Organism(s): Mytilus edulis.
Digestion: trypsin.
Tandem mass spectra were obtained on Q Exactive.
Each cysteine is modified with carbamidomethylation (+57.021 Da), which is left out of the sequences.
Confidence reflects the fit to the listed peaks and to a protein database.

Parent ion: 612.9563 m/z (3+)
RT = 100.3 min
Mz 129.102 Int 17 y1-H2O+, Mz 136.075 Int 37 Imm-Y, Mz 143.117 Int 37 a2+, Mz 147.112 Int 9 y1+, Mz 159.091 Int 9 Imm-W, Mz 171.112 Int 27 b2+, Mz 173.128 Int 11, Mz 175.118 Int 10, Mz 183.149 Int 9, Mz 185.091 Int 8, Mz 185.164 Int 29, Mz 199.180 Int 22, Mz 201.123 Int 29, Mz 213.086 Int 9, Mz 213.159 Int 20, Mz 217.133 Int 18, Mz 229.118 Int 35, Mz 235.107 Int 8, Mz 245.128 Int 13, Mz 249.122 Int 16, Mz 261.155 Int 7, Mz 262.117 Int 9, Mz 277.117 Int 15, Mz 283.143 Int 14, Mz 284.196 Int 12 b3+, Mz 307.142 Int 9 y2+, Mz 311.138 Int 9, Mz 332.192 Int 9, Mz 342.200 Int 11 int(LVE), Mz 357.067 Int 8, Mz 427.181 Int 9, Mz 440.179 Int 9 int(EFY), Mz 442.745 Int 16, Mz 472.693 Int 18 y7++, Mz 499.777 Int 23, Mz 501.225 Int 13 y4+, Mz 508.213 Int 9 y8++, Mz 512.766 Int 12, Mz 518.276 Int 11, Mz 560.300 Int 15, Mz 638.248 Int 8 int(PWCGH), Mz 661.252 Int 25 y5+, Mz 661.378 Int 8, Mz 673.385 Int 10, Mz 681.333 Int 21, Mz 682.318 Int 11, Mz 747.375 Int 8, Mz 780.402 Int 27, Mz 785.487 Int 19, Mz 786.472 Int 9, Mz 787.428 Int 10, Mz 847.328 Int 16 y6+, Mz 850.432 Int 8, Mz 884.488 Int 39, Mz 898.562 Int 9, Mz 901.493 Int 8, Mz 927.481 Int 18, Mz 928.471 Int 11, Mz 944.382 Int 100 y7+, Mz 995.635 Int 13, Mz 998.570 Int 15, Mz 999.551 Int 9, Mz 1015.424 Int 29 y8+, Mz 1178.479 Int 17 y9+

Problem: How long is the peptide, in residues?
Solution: Residue count: 15.

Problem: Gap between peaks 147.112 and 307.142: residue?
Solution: The difference is 160.030, which corresponds to cysteine (C) with carbamidomethylation, residue mass 160.031.

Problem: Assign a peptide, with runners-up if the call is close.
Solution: AVLVEFYAPWCGHCK (99%)

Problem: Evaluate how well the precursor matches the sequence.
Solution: By calculation the m/z is 612.9569, which means an error of -0.9 ppm.

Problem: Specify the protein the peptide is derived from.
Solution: Protein disulfide-isomerase (MEDL_49254, A0A8S3TYR7), residues 383 to 397.